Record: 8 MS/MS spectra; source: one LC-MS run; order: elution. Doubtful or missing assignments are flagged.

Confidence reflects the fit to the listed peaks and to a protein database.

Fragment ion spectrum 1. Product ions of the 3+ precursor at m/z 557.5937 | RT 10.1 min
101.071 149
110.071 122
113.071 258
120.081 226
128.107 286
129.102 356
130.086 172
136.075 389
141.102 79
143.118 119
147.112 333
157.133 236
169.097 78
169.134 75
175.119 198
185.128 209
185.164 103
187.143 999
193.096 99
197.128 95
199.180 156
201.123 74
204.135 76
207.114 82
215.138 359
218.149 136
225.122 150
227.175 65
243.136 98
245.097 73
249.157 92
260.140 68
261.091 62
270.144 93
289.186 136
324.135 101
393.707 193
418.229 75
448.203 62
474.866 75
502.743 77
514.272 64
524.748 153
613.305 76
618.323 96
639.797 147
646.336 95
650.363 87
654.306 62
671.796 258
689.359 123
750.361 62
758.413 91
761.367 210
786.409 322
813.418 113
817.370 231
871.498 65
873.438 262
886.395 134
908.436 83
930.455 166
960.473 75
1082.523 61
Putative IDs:
  TINPM(diox)GGFAHYGM(ox)VK, 0.40
Measured neutral mass: 1669.759 Da
Ions assigned:
101.071 149 none
110.071 122 immonium H
113.071 258 none
120.081 226 immonium F
128.107 286 none
129.102 356 y1-H2O+
130.086 172 y1-NH3+
136.075 389 immonium Y
141.102 79 none
143.118 119 none
147.112 333 y1+
157.133 236 none
169.097 78 none
169.134 75 none
175.119 198 none
185.128 209 none
185.164 103 none
187.143 999 a2+
193.096 99 none
197.128 95 b2-H2O+
199.180 156 none
201.123 74 none
204.135 76 none
207.114 82 none
215.138 359 b2+
218.149 136 none
225.122 150 none
227.175 65 none
243.136 98 none
245.097 73 none
249.157 92 none
260.140 68 none
261.091 62 none
270.144 93 none
289.186 136 none
324.135 101 none
393.707 193 none
418.229 75 none
448.203 62 y12+++
474.866 75 none
502.743 77 none
514.272 64 none
524.748 153 none
613.305 76 y5+
618.323 96 none
639.797 147 y12-CH4SO++
646.336 95 none
650.363 87 none
654.306 62 none
671.796 258 y12++
689.359 123 none
750.361 62 y6+
758.413 91 none
761.367 210 none
786.409 322 none
813.418 113 none
817.370 231 none
871.498 65 none
873.438 262 none
886.395 134 none
908.436 83 none
930.455 166 none
960.473 75 none
1082.523 61 y10+

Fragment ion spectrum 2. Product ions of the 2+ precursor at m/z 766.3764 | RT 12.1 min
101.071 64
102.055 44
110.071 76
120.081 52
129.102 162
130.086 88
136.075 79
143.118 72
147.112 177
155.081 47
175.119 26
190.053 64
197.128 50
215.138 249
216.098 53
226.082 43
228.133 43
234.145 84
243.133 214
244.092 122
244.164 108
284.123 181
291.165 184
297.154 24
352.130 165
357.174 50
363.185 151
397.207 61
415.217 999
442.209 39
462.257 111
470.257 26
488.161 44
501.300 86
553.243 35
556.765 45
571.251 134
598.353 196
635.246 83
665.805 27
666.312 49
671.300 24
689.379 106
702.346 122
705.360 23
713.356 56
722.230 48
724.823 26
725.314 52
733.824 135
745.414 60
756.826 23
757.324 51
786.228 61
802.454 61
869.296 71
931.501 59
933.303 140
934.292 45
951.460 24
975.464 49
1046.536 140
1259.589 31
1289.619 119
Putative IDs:
  LENEDEINIVSQ(deam)K, 0.98
Calculated mass: 1530.7413 Da; Bond coverage: 9 of 12; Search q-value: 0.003; Measured neutral mass: 1530.738 Da
Ions assigned:
101.071 64 none
102.055 44 immonium E
110.071 76 none
120.081 52 none
129.102 162 y1-H2O+
130.086 88 y1-NH3+
136.075 79 none
143.118 72 none
147.112 177 y1+
155.081 47 none
175.119 26 none
190.053 64 none
197.128 50 none
215.138 249 a2+
216.098 53 none
226.082 43 none
228.133 43 none
234.145 84 none
243.133 214 b2+
244.092 122 none
244.164 108 none
284.123 181 none
291.165 184 none
297.154 24 none
352.130 165 none
357.174 50 b3+
363.185 151 y3+
397.207 61 none
415.217 999 none
442.209 39 none
462.257 111 y4+
470.257 26 internal EINI
488.161 44 internal ENED
501.300 86 none
553.243 35 none
556.765 45 none
571.251 134 none
598.353 196 none
635.246 83 none
665.805 27 none
666.312 49 none
671.300 24 none
689.379 106 y6+
702.346 122 none
705.360 23 none
713.356 56 none
722.230 48 none
724.823 26 none
725.314 52 none
733.824 135 none
745.414 60 none
756.826 23 none
757.324 51 none
786.228 61 none
802.454 61 y7+
869.296 71 none
931.501 59 y8+
933.303 140 none
934.292 45 none
951.460 24 none
975.464 49 none
1046.536 140 y9+
1259.589 31 none
1289.619 119 y11+

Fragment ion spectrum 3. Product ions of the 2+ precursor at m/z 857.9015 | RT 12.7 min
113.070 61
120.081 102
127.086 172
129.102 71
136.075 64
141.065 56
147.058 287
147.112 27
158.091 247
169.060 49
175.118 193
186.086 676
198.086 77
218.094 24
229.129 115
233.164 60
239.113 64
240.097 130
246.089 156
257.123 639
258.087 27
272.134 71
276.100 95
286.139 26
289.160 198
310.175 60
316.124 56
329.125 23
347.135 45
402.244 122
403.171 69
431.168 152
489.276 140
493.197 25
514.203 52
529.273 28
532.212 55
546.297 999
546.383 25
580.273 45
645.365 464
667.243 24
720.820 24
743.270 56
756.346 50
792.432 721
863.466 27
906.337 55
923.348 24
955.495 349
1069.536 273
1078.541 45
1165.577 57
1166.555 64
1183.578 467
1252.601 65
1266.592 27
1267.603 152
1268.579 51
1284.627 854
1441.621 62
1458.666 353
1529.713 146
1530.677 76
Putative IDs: no peptide assigned
Measured neutral mass: 1713.788 Da

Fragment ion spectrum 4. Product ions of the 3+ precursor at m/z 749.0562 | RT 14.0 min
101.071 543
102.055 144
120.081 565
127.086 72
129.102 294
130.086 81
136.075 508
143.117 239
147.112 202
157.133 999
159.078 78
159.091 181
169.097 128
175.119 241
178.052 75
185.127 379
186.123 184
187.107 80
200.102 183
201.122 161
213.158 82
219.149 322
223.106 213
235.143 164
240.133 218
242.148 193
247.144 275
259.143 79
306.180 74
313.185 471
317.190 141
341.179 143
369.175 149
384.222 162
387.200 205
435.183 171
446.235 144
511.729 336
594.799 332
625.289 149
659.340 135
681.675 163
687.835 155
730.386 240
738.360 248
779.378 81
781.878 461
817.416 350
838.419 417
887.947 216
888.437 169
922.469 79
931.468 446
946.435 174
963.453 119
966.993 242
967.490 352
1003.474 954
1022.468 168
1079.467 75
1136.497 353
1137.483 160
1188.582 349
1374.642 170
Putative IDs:
  ALQASVISTWK(cam)GESANVEAAR, 0.65
  ALQASVISTWKGE(cam)SANVEAAR, 0.10
The site of the modification is ambiguous.
Measured neutral mass: 2244.147 Da
Ions assigned, assuming the first:
101.071 543 immonium Q
102.055 144 immonium E
120.081 565 none
127.086 72 none
129.102 294 none
130.086 81 none
136.075 508 none
143.117 239 none
147.112 202 none
157.133 999 a2+
159.078 78 none
159.091 181 immonium W
169.097 128 internal SV-H2O
175.119 241 y1+
178.052 75 none
185.127 379 b2+
186.123 184 none
187.107 80 internal SV
200.102 183 internal QA
201.122 161 internal IS
213.158 82 internal VI
219.149 322 none
223.106 213 none
235.143 164 none
240.133 218 none
242.148 193 internal LQ
247.144 275 none
259.143 79 none
306.180 74 none
313.185 471 b3+
317.190 141 y3+
341.179 143 none
369.175 149 none
384.222 162 b4+
387.200 205 none
435.183 171 none
446.235 144 y4+
511.729 336 none
594.799 332 y11++
625.289 149 none
659.340 135 y6+
681.675 163 none
687.835 155 y12++
730.386 240 y7+
738.360 248 y13++
779.378 81 none
781.878 461 y14++
817.416 350 y8+
838.419 417 y15++
887.947 216 y16++
888.437 169 none
922.469 79 y17-H2O++
931.468 446 y17++
946.435 174 y9+
963.453 119 none
966.993 242 y18++
967.490 352 y18++ M+1
1003.474 954 y10+
1022.468 168 none
1079.467 75 none
1136.497 353 none
1137.483 160 none
1188.582 349 y11+
1374.642 170 y12+

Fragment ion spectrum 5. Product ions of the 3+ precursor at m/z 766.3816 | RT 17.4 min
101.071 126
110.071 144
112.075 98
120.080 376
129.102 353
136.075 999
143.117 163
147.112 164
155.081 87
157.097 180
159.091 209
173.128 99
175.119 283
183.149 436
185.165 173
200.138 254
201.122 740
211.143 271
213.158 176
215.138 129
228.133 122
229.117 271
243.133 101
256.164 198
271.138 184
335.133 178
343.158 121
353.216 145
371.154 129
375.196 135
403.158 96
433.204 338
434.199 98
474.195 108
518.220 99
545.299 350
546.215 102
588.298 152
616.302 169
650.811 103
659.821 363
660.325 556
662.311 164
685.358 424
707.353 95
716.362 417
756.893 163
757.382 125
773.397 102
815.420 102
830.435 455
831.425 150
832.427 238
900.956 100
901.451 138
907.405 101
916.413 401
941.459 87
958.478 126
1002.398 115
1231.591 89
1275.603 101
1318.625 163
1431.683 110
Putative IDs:
  GVVPIPGTDGETS(fo)TQGLDGLAER, 0.45
  GVVPIPGTDGETST(fo)QGLDGLAER, 0.20
  GVVPIPGTDGET(fo)STQGLDGLAER, 0.20
The site of the modification is ambiguous.
Measured neutral mass: 2296.123 Da
Ions assigned, assuming the first:
101.071 126 immonium Q
110.071 144 none
112.075 98 none
120.080 376 none
129.102 353 a2+
136.075 999 none
143.117 163 none
147.112 164 none
155.081 87 none
157.097 180 b2+
159.091 209 none
173.128 99 none
175.119 283 y1+
183.149 436 none
185.165 173 none
200.138 254 none
201.122 740 none
211.143 271 none
213.158 176 none
215.138 129 none
228.133 122 none
229.117 271 none
243.133 101 none
256.164 198 b3+
271.138 184 none
335.133 178 none
343.158 121 internal GLDG
353.216 145 b4+
371.154 129 internal PGTD
375.196 135 y3+
403.158 96 none
433.204 338 none
434.199 98 none
474.195 108 none
518.220 99 none
545.299 350 y5+
546.215 102 none
588.298 152 none
616.302 169 none
650.811 103 none
659.821 363 none
660.325 556 y6+
662.311 164 none
685.358 424 none
707.353 95 none
716.362 417 none
756.893 163 none
757.382 125 none
773.397 102 y7+
815.420 102 none
830.435 455 y8+
831.425 150 none
832.427 238 none
900.956 100 none
901.451 138 none
907.405 101 y18-H2O++
916.413 401 y18++
941.459 87 y9-NH3+
958.478 126 y9+
1002.398 115 none
1231.591 89 none
1275.603 101 y12+
1318.625 163 none
1431.683 110 none

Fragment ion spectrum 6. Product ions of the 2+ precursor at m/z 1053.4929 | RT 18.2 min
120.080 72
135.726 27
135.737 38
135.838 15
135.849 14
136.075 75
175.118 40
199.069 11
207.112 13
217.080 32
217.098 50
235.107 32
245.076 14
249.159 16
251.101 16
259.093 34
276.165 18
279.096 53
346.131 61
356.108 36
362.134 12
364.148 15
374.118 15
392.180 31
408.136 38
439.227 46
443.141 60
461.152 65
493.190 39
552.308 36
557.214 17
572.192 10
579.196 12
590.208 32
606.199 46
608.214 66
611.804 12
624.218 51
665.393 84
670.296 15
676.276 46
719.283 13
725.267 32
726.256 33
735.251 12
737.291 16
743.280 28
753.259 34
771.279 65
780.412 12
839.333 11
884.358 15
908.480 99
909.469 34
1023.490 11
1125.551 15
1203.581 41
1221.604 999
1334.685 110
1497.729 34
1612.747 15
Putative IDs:
  FSEEDYIPTDQDILYTR via the M+1 peak, 0.99
Calculated mass: 2103.9637 Da; Bond coverage: 14 of 16; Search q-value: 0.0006; Measured neutral mass: 2104.971 Da (M+1 peak)
Ions assigned:
120.080 72 immonium F
135.726 27 none
135.737 38 none
135.838 15 none
135.849 14 none
136.075 75 immonium Y
175.118 40 y1+
199.069 11 internal SE-H2O
207.112 13 a2+
217.080 32 internal SE
217.098 50 b2-H2O+
235.107 32 b2+
245.076 14 internal ED
249.159 16 none
251.101 16 internal DY-CO
259.093 34 internal EE
276.165 18 y2+
279.096 53 internal DY
346.131 61 b3-H2O+
356.108 36 internal EED-H2O
362.134 12 none
364.148 15 b3+
374.118 15 internal EED
392.180 31 internal DYI
408.136 38 internal EDY
439.227 46 y3+
443.141 60 none
461.152 65 internal SEED
493.190 39 b4+
552.308 36 y4+
557.214 17 internal PTDQD
572.192 10 none
579.196 12 none
590.208 32 b5-H2O+
606.199 46 none
608.214 66 b5+
611.804 12 none
624.218 51 none
665.393 84 y5+
670.296 15 internal PTDQDI
676.276 46 none
719.283 13 none
725.267 32 none
726.256 33 none
735.251 12 none
737.291 16 none
743.280 28 a6+
753.259 34 b6-H2O+
771.279 65 b6+
780.412 12 y6+
839.333 11 none
884.358 15 b7+
908.480 99 y7+
909.469 34 none
1023.490 11 y8+
1125.551 15 none
1203.581 41 y10-H2O+
1221.604 999 y10+
1334.685 110 y11+
1497.729 34 y12+
1612.747 15 none

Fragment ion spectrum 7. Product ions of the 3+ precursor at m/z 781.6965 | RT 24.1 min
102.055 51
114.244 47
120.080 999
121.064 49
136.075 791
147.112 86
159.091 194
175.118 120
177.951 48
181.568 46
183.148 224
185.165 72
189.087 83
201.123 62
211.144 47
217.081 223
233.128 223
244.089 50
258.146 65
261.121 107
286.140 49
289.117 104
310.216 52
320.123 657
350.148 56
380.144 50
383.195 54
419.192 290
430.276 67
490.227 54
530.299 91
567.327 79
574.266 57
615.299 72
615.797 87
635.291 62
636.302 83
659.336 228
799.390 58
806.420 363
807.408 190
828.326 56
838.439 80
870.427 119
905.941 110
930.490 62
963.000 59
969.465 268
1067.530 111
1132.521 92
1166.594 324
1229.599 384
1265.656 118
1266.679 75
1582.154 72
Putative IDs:
  SEYWFLDATPYYFENIQR via the M+1 peak, 0.99
Calculated mass: 2341.0691 Da; Bond coverage: 9 of 17; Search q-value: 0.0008; Measured neutral mass: 2342.068 Da (M+1 peak)
Ions assigned:
102.055 51 immonium E
114.244 47 none
120.080 999 immonium F
121.064 49 none
136.075 791 immonium Y
147.112 86 none
159.091 194 immonium W
175.118 120 y1+
177.951 48 none
181.568 46 none
183.148 224 none
185.165 72 none
189.087 83 a2+
201.123 62 none
211.144 47 none
217.081 223 b2+
233.128 223 internal PY-CO
244.089 50 internal EN
258.146 65 none
261.121 107 internal PY
286.140 49 none
289.117 104 none
310.216 52 none
320.123 657 none
350.148 56 internal YW
380.144 50 b3+
383.195 54 none
419.192 290 none
430.276 67 none
490.227 54 none
530.299 91 y4+
567.327 79 none
574.266 57 none
615.299 72 y9++
615.797 87 y9++ M+1
635.291 62 none
636.302 83 none
659.336 228 y5+
799.390 58 none
806.420 363 y6+
807.408 190 none
828.326 56 none
838.439 80 none
870.427 119 none
905.941 110 none
930.490 62 none
963.000 59 none
969.465 268 y7+
1067.530 111 none
1132.521 92 y8+
1166.594 324 none
1229.599 384 y9+
1265.656 118 none
1266.679 75 none
1582.154 72 none

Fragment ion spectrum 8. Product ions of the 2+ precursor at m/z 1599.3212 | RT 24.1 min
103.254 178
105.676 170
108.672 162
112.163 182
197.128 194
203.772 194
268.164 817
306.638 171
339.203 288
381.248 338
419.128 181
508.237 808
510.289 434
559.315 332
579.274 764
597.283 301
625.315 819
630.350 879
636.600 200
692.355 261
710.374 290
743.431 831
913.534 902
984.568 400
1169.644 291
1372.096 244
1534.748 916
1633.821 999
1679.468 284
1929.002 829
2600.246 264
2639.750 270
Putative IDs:
  EEAPVAIEDLSNPVVVDSYNAAGIIANNAIK via the M+1 peak, 0.90
Calculated mass: 3195.6299 Da; Bond coverage: 11 of 30; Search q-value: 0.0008; Measured neutral mass: 3196.628 Da (M+1 peak)
Ions assigned:
103.254 178 none
105.676 170 none
108.672 162 none
112.163 182 none
197.128 194 internal PV
203.772 194 none
268.164 817 internal APV
306.638 171 none
339.203 288 none
381.248 338 internal PVAI
419.128 181 none
508.237 808 b5-H2O+
510.289 434 internal PVAIE
559.315 332 y5+
579.274 764 b6-H2O+
597.283 301 b6+
625.315 819 internal PVAIED
630.350 879 y6+
636.600 200 none
692.355 261 b7-H2O+
710.374 290 b7+
743.431 831 y7+
913.534 902 y9+
984.568 400 y10+
1169.644 291 y12+
1372.096 244 none
1534.748 916 y15+
1633.821 999 y16+
1679.468 284 none
1929.002 829 y19+
2600.246 264 none
2639.750 270 none

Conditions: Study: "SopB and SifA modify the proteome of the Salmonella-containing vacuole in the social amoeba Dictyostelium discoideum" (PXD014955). The study covers Dictyostelium discoideum and Salmonella enterica subsp. enterica serovar Typhimurium str. 14028S. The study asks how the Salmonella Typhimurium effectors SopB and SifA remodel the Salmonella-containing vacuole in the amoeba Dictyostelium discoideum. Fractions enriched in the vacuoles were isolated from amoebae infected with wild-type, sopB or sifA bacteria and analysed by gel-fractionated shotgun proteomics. Experimental condition: fraction: gel slice 6. Proteolytic enzyme: trypsin. Recorded with HCD fragmentation (instrument: Q Exactive).